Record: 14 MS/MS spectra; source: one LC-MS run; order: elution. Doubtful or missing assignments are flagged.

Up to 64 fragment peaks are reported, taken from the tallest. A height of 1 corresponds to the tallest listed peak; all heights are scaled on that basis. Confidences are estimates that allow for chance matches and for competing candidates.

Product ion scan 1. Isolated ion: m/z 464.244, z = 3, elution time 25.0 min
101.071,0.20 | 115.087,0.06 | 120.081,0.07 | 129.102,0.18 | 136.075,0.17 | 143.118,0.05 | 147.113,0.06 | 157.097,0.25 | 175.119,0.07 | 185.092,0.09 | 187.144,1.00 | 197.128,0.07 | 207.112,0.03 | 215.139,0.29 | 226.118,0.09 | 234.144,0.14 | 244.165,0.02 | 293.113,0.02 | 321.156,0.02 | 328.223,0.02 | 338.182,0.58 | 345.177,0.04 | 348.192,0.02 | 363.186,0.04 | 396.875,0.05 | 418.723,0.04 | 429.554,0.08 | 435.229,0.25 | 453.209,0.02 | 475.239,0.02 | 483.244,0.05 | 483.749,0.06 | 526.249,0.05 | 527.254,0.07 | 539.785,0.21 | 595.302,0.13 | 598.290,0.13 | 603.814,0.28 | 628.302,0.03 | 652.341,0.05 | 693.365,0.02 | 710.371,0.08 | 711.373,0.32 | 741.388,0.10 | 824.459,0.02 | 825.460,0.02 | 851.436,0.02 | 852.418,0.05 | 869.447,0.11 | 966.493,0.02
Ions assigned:
y1 +R 175.12
y2 +Y 338.18
y3 +D 453.21
y6++ +NLR 418.72
y7++ +E 483.24
y8++ +L 539.79
y9++ +Q 603.81
y10++ +P 652.34
y10+++ 435.23
b2 +SP 185.09
y2-NH3 321.16
y9-NH3++ 595.30
a2 157.10
Q immonium 101.07
Y immonium 136.08
y7++ iso1 483.75
Match: SPQLENLRDYR, probability 85%; else none of these, probability 15%
Mods: none
Molecular formula: C59H95N19O20
Bonds covered: 8 of 10
Precursor neutral mass: 1389.710 Da
Order taken from the database: N6-R8

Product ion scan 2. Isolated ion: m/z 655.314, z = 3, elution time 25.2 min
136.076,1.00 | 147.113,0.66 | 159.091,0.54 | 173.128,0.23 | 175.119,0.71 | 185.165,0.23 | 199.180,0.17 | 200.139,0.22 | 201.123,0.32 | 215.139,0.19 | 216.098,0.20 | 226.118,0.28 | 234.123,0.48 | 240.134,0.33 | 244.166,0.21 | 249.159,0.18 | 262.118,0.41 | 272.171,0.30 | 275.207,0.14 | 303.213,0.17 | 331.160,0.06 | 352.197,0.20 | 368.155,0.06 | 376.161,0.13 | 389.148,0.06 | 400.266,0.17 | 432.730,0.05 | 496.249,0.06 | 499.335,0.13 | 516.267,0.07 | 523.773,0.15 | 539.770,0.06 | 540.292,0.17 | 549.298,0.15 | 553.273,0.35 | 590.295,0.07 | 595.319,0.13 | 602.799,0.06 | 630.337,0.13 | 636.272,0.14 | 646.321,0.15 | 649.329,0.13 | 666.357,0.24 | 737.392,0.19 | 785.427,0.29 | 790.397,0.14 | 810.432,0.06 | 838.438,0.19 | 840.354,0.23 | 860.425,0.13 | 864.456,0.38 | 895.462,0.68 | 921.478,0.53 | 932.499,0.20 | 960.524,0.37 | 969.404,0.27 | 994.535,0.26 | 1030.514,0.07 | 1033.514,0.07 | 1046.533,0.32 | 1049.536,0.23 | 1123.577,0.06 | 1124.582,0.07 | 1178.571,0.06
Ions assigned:
y1 +R 175.12
y2 +K 303.21
y4 +YE 595.32
y5 +A 666.36
y6 +A 737.39
y7 +T 838.44
y8 +G 895.46
y9 +V 994.54
y10 +E 1123.58
b8 840.35
b9 +E 969.40
y5-NH3 649.33
y11-H2O++ 646.32
b7-H2O 636.27
Y immonium 136.08
W immonium 159.09
y10 iso1 1124.58
Match: HGTVDGSWEVGTAAYEKR as its M+1 isotope, probability 99%
Mods: none
Molecular formula: C85H127N25O29
Bonds covered: 9 of 17
Precursor neutral mass: 1962.920 Da (M+1 peak)
Order taken from the database: H1-W8, Y15-E16

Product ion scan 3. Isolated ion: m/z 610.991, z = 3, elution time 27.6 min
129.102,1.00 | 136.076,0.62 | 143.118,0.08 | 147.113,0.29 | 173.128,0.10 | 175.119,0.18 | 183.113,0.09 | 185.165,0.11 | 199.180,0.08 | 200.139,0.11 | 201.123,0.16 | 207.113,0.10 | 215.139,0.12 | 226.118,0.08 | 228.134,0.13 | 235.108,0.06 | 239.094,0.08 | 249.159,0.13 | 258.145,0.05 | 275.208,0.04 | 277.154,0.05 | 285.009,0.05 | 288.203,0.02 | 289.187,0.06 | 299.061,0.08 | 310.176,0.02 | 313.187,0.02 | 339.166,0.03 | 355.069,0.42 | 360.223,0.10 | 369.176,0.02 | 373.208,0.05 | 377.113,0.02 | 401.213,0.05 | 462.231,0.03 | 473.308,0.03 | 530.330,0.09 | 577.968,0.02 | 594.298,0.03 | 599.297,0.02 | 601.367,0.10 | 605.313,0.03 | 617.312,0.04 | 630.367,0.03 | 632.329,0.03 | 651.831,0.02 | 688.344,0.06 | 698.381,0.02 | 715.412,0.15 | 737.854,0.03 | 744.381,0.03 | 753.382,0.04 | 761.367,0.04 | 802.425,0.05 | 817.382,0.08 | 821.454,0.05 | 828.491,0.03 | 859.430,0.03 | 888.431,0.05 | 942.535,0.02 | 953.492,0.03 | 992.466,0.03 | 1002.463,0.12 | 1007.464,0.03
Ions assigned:
y1 +K 147.11
y3 +AA 289.19
y4 +A 360.22
y5 +I 473.31
y6 +G 530.33
y7 +A 601.37
y8 +N 715.41
y9 +I 828.49
y10 +N 942.54
b6 617.31
b7 +A 688.34
b8 +E 817.38
b9 +A 888.43
b10 +N 1002.46
y1-H2O 129.10
y2-H2O 200.14
y2-NH3 201.12
y8-NH3 698.38
b6-H2O 599.30
AGIA internal 313.19
Match: KMGAQTAEANINAGIAAAK as its M+1 isotope, probability 99%
Mods: none
Molecular formula: C76H132N24O26S
Bonds covered: 12 of 18
Precursor neutral mass: 1829.951 Da (M+1 peak)
Order taken from the database: K1-T6

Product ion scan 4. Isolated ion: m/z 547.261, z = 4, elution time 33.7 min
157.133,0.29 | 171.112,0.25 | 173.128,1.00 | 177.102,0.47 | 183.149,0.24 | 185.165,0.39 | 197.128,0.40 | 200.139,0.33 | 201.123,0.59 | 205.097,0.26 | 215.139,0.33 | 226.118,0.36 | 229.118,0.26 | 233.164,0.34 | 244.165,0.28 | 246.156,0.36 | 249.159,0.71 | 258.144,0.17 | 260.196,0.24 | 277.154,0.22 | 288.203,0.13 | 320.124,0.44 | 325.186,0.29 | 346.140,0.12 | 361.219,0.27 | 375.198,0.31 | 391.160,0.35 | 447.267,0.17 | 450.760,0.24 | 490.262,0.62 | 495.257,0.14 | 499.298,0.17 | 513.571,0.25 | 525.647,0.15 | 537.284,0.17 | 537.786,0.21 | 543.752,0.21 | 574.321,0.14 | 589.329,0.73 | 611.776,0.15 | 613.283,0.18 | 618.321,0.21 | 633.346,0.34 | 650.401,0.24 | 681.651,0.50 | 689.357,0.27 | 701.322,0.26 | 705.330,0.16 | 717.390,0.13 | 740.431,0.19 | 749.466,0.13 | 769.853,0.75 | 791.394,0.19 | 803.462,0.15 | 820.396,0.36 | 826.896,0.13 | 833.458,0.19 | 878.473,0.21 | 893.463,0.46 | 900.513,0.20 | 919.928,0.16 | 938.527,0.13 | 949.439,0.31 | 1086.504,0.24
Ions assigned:
y2 +AR 246.16
y3 +E 375.20
y5 +KD 618.32
y6 +A 689.36
y7 +M 820.40
y8 +E 949.44
y9 +H 1086.50
y9++ 543.75
y12++ +DTV 701.32
y13++ +H 769.85
y13+++ 513.57
y16+++ +DAI 613.28
Match: AAGFDAIHDTVHEMAKDEAR as its M+2 isotope, probability 99%
Mods: none
Molecular formula: C92H142N28O32S
Bonds covered: 10 of 19
Precursor neutral mass: 2185.015 Da (M+2 peak)
Order taken from the database: A1-F4, D5-I7, D9-V11, K16-D17, A19-R20

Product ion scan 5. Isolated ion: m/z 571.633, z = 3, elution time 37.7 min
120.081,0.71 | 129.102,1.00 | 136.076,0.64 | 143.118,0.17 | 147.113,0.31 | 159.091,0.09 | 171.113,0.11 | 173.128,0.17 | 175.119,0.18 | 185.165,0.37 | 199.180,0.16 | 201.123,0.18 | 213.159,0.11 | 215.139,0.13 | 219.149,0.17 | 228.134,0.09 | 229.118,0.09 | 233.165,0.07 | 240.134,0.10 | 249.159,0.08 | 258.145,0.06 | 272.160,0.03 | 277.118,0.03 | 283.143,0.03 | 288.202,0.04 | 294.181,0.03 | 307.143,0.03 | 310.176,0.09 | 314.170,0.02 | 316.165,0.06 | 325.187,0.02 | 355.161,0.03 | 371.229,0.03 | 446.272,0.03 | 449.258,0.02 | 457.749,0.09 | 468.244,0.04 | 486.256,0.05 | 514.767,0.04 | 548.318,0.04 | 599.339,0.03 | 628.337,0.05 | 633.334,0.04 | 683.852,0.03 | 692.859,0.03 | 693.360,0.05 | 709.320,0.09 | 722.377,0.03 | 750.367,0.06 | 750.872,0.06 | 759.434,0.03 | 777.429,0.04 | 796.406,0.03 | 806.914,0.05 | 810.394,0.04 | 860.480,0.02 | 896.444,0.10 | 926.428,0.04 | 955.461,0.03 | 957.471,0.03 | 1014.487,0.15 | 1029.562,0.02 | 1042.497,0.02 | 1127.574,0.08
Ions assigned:
y1 +K 147.11
y2 +Y 310.18
y7 810.39
y8 +F 957.47
y9 +G 1014.49
y10 +L 1127.57
y11++ +K 628.34
y12++ +E 692.86
y13++ +D 750.37
y14++ +L 806.91
b2 +VL 213.16
y1-H2O 129.10
y12-H2O++ 683.85
a2 185.17
LG-CO internal 143.12
LG internal 171.11
LD-CO internal 201.12
LD internal 229.12
EK-H2O internal 240.13
EK internal 258.15
EKL internal 371.23
LDEK internal 486.26
F immonium 120.08
Y immonium 136.08
y12++ iso1 693.36
y13++ iso1 750.87
Match: VLDEKLGFTGENVYK as its M+1 isotope, probability 99%
Mods: none
Molecular formula: C78H122N18O25
Bonds covered: 10 of 14
Precursor neutral mass: 1711.877 Da (M+1 peak)
Order taken from the database: T9-V13

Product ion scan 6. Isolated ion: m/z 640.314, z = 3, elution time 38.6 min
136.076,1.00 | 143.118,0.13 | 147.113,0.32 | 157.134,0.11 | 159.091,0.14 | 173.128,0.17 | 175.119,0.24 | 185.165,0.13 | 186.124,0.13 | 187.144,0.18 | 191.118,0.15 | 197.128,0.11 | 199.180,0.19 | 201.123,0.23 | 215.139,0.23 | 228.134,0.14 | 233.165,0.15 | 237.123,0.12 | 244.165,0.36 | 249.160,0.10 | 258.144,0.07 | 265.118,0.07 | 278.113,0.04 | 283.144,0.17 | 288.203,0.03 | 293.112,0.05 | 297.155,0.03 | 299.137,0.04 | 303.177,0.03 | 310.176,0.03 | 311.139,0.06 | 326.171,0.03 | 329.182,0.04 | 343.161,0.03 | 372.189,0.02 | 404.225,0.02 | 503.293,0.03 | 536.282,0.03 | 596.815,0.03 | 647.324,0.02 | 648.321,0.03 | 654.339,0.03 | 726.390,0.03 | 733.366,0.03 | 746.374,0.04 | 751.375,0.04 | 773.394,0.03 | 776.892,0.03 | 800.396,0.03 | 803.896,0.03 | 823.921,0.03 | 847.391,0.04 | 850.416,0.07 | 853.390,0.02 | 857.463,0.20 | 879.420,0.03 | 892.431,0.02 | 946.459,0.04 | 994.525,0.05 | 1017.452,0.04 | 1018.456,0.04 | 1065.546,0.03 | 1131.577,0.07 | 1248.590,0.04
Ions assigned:
y1 +R 175.12
y5 647.32
y7 +PI 857.46
y8 +H 994.53
y10++ +PT 596.82
y14++ 850.42
a2 191.12
Y immonium 136.08
W immonium 159.09
Match: AFTYENPTHPITQGWR as its M+1 isotope, probability 70%; else none of these, probability 30%
Precursor neutral mass: 1917.920 Da (M+1 peak)

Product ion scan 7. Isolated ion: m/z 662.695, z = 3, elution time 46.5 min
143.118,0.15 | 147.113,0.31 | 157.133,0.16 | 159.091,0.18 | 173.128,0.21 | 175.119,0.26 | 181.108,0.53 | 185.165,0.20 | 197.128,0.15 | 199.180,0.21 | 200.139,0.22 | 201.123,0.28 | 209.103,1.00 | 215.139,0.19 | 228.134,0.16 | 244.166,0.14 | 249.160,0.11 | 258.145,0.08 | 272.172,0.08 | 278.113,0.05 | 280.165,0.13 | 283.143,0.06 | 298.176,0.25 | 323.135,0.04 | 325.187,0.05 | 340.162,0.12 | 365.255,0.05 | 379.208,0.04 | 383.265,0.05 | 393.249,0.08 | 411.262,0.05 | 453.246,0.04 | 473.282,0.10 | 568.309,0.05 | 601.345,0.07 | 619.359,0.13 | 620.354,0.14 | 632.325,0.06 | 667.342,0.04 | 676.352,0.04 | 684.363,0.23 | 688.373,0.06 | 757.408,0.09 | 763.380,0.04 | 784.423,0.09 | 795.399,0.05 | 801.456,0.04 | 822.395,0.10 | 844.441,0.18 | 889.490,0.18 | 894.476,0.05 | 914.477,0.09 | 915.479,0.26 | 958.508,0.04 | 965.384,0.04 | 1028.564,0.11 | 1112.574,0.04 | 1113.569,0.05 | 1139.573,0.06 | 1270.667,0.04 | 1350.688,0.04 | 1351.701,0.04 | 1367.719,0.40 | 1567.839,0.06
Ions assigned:
y1 +R 175.12
y4 +GLQ 473.28
y5 +F 620.35
y6 +H 757.41
y6++ 379.21
y7 +S 844.44
y8 +A 915.48
y9 +L 1028.56
y11 +NQ 1270.67
y12 +P 1367.72
y12++ 684.36
y14 +SL 1567.84
y14++ 784.42
y16++ +PI 889.49
b2 +HA 209.10
b6 619.36
b9 +PNQ 958.51
y12-NH3 1350.69
b6-H2O 601.35
a2 181.11
IS-CO internal 173.13
IS internal 201.12
PIS-H2O internal 280.17
PIS internal 298.18
LPN internal 325.19
PNQ internal 340.16
PISL internal 411.26
LPNQ internal 453.25
y12-NH3 iso1 1351.70
Match: HAPISLPNQLASHFGLQR, probability 99%
Mods: none
Molecular formula: C89H140N28O24
Bonds covered: 11 of 17
Precursor neutral mass: 1985.063 Da
Order taken from the database: H1-A2, P3-I4, S5-L6, N8-Q9, G15-Q17

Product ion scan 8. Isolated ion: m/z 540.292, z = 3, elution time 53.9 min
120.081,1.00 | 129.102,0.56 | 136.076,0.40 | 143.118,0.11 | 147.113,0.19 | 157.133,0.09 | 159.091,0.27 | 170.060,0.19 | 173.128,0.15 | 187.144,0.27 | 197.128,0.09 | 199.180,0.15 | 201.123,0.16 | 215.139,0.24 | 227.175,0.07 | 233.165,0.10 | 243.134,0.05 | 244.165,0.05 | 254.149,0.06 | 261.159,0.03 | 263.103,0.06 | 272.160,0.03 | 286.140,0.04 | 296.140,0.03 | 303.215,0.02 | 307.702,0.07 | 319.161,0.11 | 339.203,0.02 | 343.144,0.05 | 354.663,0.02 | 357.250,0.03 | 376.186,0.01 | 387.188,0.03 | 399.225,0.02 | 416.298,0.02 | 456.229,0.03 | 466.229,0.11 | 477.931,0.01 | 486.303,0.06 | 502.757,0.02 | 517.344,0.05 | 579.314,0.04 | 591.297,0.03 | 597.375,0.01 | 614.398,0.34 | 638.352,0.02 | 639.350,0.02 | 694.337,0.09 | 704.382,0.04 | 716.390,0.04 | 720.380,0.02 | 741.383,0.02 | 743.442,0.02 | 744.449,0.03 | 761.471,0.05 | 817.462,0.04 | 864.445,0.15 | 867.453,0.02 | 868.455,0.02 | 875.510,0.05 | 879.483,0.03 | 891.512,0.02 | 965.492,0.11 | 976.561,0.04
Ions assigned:
y1 +K 147.11
y2 +R 303.22
y3 +I 416.30
y4 +T 517.34
y5 +P 614.40
y5++ 307.70
y6 +F 761.47
y7 +N 875.51
y8 +T 976.56
y11++ +GML 639.35
y13++ +PG 716.39
y13+++ 477.93
y1-H2O 129.10
y5-NH3 597.38
PGGM internal 343.14
PGGML internal 456.23
F immonium 120.08
W immonium 159.09
Match: WPGGMLTNFPTIRK as its M+1 isotope, probability 99%
Mods: none
Molecular formula: C75H116N20O18S
Bonds covered: 10 of 13
Precursor neutral mass: 1617.854 Da (M+1 peak)
Order taken from the database: P2-G3, G4-L6

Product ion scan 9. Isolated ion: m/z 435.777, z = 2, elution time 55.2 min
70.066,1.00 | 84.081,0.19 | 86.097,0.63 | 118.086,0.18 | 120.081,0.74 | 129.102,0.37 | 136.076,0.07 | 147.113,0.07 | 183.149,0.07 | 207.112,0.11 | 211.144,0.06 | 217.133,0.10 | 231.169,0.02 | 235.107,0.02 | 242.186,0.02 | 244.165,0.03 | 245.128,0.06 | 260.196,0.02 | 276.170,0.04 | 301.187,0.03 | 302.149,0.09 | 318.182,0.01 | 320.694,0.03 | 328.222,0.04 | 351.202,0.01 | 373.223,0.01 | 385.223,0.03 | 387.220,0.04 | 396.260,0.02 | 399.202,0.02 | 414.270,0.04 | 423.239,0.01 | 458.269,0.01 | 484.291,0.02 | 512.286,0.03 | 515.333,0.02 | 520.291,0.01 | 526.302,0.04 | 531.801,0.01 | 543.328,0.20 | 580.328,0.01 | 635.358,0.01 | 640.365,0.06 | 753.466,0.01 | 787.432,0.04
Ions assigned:
y1 +V 118.09
y2 +I 231.17
y3 +P 328.22
b2 +KL 242.19
b4 +PG 396.26
b5 +F 543.33
b6++ +P 320.69
b7 +I 753.47
b5-NH3 526.30
a5 515.33
LP-CO internal 183.15
LP internal 211.14
FP-CO internal 217.13
FP internal 245.13
PGF internal 302.15
PGFP internal 399.20
PGFPI internal 512.29
P immonium 70.07
K-NH3 immonium 84.08
L/I immonium 86.10
F immonium 120.08
Match: KLPGFPIV, probability 70%; else none of these, probability 30%
Precursor neutral mass: 869.539 Da

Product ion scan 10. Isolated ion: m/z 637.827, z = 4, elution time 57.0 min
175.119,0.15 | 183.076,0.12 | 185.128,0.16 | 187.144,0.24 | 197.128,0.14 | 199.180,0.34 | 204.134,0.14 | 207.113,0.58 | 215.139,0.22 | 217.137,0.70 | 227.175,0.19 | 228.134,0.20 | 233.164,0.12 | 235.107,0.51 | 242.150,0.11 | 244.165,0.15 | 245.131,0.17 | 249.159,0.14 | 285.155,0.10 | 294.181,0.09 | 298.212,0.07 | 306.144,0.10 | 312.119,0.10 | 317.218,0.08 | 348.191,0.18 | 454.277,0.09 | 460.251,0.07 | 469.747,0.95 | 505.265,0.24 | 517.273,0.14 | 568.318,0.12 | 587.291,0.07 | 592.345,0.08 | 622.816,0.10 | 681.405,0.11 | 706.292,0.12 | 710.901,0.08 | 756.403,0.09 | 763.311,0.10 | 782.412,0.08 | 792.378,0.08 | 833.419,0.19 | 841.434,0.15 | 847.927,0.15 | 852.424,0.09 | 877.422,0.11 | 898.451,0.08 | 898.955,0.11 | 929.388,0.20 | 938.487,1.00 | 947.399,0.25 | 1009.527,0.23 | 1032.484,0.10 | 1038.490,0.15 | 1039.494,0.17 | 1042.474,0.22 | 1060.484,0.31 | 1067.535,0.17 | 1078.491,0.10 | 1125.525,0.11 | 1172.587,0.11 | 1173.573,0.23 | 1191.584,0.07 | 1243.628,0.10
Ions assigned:
y3 +GLK 317.22
y4 +H 454.28
y5 +N 568.32
y6 +I 681.41
y7 +C(+57.02) 841.43
y8 +P 938.49
y8++ 469.75
y9 +A 1009.53
y9++ 505.27
y10 +Y 1172.59
y11 +A 1243.63
b10 1078.49
b11 +I 1191.58
b2-H2O 183.08
b3-H2O 312.12
b6-H2O 706.29
b7-H2O 763.31
b9-H2O 947.40
b10-H2O 1060.48
b11-H2O 1173.57
b11-H2O++ 587.29
IIA internal 298.21
AYA internal 306.14
IAY internal 348.19
Match: EAEAWHGPSIIIAYAPC(+57.02)INHGLK as its M+1 isotope, probability 99%
Mods: carbamidomethylation on C17
Molecular formula: C116H175N31O32S
Bonds covered: 11 of 22
Precursor neutral mass: 2547.279 Da (M+1 peak)
Order taken from the database: E1-I10, G21-K23

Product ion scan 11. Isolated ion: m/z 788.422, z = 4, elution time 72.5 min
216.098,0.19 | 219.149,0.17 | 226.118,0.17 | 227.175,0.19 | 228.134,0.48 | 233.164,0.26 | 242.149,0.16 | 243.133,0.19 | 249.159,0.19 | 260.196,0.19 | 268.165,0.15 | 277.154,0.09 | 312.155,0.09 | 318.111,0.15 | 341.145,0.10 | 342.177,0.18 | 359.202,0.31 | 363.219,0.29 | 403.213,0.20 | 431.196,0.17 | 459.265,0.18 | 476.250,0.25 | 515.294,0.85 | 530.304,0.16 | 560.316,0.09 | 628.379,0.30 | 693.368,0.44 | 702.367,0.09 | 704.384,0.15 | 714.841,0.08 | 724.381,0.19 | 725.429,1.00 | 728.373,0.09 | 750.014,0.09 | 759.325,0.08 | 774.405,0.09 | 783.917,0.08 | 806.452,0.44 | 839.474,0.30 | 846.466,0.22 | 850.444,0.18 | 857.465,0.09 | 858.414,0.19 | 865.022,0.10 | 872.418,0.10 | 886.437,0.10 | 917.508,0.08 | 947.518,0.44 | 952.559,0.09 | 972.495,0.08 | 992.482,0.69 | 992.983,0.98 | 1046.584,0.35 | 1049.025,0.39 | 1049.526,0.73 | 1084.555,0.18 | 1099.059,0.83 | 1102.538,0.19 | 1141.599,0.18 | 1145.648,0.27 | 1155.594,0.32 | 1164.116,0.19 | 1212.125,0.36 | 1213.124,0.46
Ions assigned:
y3 +PSR 359.20
y5 +GV 515.29
y6 +L 628.38
y7 +P 725.43
y7++ 363.22
y8 +N 839.47
y9 +L 952.56
b7 858.41
b9 +PF 1102.54
b17++ 992.48
b18++ +L 1049.03
b21++ +VLN 1212.13
y3-NH3 342.18
PLG internal 268.17
PVD internal 312.16
b17++ iso1 992.98
b18++ iso1 1049.53
Match: VVRQEDMPFLEDGRPVDLVLNPLGVPSR as its M+3 isotope, probability 90%
Mods: none
Molecular formula: C139H227N39O42S
Bonds covered: 10 of 27
Precursor neutral mass: 3149.659 Da (M+3 peak)
Order taken from the database: V1-M7, P8-F9, L10-D17, G24-V25, P26-R28

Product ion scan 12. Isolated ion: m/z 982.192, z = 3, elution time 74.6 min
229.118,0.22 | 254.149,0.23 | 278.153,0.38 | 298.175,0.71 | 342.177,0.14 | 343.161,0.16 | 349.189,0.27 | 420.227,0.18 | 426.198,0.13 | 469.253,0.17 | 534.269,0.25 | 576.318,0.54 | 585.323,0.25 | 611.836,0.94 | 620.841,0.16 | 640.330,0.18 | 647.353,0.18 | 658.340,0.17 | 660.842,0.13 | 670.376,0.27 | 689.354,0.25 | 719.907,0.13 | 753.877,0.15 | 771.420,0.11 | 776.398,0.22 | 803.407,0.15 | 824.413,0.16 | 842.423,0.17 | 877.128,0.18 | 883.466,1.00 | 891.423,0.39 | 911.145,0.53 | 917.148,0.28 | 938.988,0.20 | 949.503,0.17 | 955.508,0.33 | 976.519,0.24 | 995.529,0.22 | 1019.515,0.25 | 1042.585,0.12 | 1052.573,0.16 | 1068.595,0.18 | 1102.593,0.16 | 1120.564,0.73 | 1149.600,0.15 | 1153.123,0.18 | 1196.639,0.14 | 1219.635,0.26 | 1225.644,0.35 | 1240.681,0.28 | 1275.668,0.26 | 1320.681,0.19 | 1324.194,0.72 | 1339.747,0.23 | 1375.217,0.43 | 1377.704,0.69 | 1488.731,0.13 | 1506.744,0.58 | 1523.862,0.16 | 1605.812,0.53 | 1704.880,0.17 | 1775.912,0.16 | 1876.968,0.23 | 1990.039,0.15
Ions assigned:
b8 771.42
prec-NH3+++ 976.52
Match: LVPSLSSSAPFLNSLNGSYGLRFFSKR, probability 25%; else none of these, probability 75%
Precursor neutral mass: 2943.554 Da

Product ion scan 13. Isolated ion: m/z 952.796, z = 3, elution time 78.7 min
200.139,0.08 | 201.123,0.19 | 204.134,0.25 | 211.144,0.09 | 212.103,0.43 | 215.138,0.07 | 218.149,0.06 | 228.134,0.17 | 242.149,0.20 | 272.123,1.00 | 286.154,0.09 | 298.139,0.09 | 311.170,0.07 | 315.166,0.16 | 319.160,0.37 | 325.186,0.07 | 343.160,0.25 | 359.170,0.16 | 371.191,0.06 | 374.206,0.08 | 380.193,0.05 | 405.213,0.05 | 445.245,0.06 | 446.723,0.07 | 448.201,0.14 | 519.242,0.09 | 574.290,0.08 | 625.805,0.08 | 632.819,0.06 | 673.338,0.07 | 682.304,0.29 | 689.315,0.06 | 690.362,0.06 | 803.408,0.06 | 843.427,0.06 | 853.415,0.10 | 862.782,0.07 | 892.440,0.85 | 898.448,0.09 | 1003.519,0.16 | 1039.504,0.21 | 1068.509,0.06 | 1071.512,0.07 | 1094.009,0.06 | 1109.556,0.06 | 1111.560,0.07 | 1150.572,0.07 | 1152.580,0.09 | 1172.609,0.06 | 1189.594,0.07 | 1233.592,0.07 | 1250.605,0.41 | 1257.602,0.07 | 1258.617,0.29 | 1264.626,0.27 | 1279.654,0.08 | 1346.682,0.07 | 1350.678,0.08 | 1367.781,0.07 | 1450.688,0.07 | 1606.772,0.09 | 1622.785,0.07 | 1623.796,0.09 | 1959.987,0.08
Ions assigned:
y2 +GK 204.13
y3 +N(+0.98) 319.16
y4 +E 448.20
y5 +A 519.24
y6 +Y 682.30
y8 +PI 892.44
y8++ 446.72
y9 +F 1039.50
y11 +PN 1250.61
y11++ 625.81
b3 +GVD 272.12
b4 +A 343.16
b14++ 673.34
b16 +FN 1606.77
a4 315.17
PI internal 211.14
NP internal 212.10
PGGV internal 311.17
FNP internal 359.17
PIY internal 374.21
LEH internal 380.19
PIYA internal 445.25
PIYAE internal 574.29
PIYAEN(+0.98) internal 689.32
Match: GVDAPGGVLEHALEFNPNFPIYAEN(+0.98)GK, probability 90%
Mods: deamidation on N25
Molecular formula: C130H190N32O41
Bonds covered: 11 of 26
Precursor neutral mass: 2855.366 Da
Order taken from the database: G1-D3, P5-E14, F15-N16, P17-N18, P20-I21, G26-K27

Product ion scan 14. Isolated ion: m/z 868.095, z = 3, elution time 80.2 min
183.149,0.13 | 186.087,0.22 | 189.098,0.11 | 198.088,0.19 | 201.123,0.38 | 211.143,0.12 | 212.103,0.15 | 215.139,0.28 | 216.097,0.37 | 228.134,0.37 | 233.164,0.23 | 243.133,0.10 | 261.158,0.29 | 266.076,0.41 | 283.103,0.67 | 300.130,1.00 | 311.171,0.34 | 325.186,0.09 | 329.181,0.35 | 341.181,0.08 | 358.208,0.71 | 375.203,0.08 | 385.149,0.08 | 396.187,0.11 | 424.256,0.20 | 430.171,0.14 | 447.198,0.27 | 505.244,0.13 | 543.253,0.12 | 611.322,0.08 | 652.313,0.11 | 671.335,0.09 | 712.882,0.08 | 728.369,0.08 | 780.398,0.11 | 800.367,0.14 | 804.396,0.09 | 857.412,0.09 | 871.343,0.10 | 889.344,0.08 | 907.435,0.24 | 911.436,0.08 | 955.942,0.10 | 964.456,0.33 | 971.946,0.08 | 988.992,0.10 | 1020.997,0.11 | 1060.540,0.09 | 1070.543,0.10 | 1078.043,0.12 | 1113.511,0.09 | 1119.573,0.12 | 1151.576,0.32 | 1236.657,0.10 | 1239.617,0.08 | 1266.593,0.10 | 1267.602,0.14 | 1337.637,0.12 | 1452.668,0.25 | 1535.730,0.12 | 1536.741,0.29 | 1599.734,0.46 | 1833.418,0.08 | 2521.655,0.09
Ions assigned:
y2 +NK 261.16
y3 +P 358.21
y4 +M(+15.99) 505.24
y5 +F 652.31
y6 +K 780.40
y9 +ELE 1151.58
y10 +D 1266.59
y11 +A 1337.64
y12 +D 1452.67
y13 +F 1599.73
y13++ 800.37
y15++ +TI 907.44
y16++ +N 964.46
y17++ +L 1021.00
b3 +NGQ 300.13
b4 +F 447.20
y3-NH3 341.18
y13-CH4SO 1535.73
y16-NH3++ 955.94
b3-NH3 283.10
b4-NH3 430.17
b5-NH3 543.25
GQ internal 186.09
NT-H2O internal 198.09
PN internal 212.10
TI internal 215.14
NT internal 216.10
LN internal 228.13
EL internal 243.13
LNT-H2O internal 311.17
LNT internal 329.18
y10 iso1 1267.60
y13-CH4SO iso1 1536.74
Match: NGQFLLNTIFDADELEKFM(+15.99)PNK as its M+2 isotope, probability 98%
Mods: oxidation on M19
Molecular formula: C117H178N28O37S
Bonds covered: 15 of 21
Precursor neutral mass: 2601.263 Da (M+2 peak)
Order taken from the database: N1-Q3, T8-I9, E14-E16, N21-K22

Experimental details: Cleaved with trypsin. Instrument for these spectra: Q Exactive HF.